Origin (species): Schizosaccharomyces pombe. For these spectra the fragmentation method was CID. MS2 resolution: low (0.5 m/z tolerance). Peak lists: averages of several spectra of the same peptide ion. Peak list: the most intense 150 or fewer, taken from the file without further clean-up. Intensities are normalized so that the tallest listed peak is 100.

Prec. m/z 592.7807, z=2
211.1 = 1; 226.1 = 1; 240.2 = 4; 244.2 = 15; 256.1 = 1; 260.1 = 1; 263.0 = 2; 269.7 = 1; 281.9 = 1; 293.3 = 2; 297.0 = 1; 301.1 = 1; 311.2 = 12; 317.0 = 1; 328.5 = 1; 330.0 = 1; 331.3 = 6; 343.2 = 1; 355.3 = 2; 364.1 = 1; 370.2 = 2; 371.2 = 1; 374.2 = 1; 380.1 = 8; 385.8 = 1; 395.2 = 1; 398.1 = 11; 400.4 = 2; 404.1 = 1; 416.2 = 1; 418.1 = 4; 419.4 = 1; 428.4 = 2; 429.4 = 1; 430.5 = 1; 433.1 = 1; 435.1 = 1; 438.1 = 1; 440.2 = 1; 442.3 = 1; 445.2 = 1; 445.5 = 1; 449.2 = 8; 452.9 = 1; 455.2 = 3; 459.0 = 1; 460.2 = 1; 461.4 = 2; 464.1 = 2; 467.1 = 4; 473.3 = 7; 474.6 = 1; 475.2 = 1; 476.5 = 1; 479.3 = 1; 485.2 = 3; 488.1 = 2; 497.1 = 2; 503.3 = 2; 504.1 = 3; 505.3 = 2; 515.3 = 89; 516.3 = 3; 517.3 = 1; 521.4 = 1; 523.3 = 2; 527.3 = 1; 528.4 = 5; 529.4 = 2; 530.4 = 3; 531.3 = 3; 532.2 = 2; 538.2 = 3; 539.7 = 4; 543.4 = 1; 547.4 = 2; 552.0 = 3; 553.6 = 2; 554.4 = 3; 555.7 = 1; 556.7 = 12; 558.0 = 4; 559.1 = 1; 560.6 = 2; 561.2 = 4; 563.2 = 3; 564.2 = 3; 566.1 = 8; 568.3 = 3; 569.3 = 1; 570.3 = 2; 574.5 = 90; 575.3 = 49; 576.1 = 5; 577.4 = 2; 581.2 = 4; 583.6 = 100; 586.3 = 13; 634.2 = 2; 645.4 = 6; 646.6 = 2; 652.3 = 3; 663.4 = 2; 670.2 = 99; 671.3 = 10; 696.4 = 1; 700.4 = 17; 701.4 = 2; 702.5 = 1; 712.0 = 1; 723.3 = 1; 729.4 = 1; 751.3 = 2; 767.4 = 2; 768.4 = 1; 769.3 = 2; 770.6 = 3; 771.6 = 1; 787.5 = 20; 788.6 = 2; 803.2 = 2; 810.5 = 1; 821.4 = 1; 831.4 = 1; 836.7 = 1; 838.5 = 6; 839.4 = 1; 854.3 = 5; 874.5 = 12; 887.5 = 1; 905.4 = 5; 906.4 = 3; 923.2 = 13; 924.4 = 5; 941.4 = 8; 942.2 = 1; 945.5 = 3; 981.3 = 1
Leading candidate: Q[Gln->pyro-Glu]QASSNAPSSPK (99%)
Mods: cyclisation to pyroglutamate on Q1; Calculated monoisotopic mass: 1183.5469 Da; Intensity explained: 56%; Species: Schizosaccharomyces pombe; Order not shown by the fragments: Q1-Q2, P11-K12
Annotated peaks:
precursor-H2O 2+	583.6
b_7	670.2
y_5	515.3
y_8	787.5
y_7	700.4
y_2	244.2
y_6	586.3
b_3	311.2
y_9	874.5
b_4	398.1
b_7 13C	671.3
b_10	941.4
b_4-H2O	380.1
y_10 2+	473.3
y_3	331.3
b_9	854.3
b_2	240.2
b_6-H2O	581.2
y_6-H2O	568.3
y_10	945.5
b_7-H2O	652.3
b_5	485.2
y_5 13C	516.3
y_7 13C	701.4
b_8	767.4
y_8 13C	788.6
b_8 13C	768.4
y_6-H2O 13C	569.3